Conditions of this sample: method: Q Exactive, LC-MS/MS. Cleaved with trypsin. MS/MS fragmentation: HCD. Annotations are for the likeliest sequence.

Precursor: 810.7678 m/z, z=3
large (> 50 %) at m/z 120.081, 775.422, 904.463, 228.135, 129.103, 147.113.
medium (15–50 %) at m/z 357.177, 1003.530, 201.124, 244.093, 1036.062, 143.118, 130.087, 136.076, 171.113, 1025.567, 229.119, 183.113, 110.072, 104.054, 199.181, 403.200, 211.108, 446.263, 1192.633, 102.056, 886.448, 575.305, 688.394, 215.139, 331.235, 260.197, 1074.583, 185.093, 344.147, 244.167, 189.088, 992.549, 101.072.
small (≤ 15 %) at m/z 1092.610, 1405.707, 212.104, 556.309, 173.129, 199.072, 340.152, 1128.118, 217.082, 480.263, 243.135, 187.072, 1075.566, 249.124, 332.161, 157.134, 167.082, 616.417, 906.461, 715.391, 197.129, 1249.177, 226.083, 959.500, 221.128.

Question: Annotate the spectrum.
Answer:
102.056 → immonium E
120.081 → immonium F
129.103 → y1-18
130.087 → y1-17
143.118 → int(AV-28)
147.113 → y1
167.082 → int(PS-18)
171.113 → int(AV)
173.129 → int(SI-28)
183.113 → int(SI-18)
185.093 → int(PS)
187.072 → int(DA)
189.088 → int(ES-28)
199.072 → int(ES-18)
201.124 → int(SI)
211.108 → b2-17
215.139 → int(EI-28)
217.082 → int(ES)
226.083 → int(NE-18)
228.135 → b2
229.119 → int(VE)
243.135 → int(EI)
244.093 → int(NE)
260.197 → y2
331.235 → y3
332.161 → int(PSF)
340.152 → b3-17
357.177 → b3
403.200 → int(APSF)
446.263 → y4
575.305 → y5
688.394 → y6
775.422 → y7
886.448 → y8-18
904.463 → y8
1003.530 → y9
1025.567 → b9
1192.633 → b11-17

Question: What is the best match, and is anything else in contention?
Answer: LNEINEKIAPSFAVESIEDALK (confident, 99%)